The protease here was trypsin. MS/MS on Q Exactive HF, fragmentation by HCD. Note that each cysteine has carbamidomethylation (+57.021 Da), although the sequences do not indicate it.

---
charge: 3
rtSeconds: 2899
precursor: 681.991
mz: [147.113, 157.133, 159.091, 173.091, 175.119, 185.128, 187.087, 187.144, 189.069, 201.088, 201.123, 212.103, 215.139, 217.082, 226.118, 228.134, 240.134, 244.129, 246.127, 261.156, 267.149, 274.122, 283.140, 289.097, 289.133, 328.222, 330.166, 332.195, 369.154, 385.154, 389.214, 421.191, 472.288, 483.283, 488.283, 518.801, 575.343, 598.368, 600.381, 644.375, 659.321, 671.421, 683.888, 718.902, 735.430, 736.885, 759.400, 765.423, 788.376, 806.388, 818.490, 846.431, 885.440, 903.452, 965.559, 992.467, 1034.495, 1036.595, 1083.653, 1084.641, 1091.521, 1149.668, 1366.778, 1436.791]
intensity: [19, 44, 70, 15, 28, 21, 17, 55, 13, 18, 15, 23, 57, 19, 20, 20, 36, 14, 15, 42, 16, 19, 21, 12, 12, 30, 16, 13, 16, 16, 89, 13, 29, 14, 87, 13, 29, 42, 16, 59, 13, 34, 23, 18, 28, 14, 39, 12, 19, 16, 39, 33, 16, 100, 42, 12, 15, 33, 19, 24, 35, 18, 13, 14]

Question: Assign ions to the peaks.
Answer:
147.113	y1
261.156	y2
332.195	y3
389.214	y4
488.283	y5
644.375	y7
759.400	y8
846.431	y9
903.452	y10
1034.495	y11
1091.521	y12
659.321	b6
806.388	b7
244.129	y2-NH3
885.440	y10-H2O
240.134	b3-H2O
788.376	b7-H2O
992.467	b9-H2O
228.134	int VGA
421.191	int CLF

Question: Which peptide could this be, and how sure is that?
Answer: GTVQCLFFGMGSDGVVGANK, very strong
Likely also present: TLLAFFAKPSLR (2+, m/z 682.41): y1 175.119, b2 215.139, b3 328.222, y4 472.288, y5 600.381, y6 671.421, y7 818.490, y8 965.559, y9 1036.595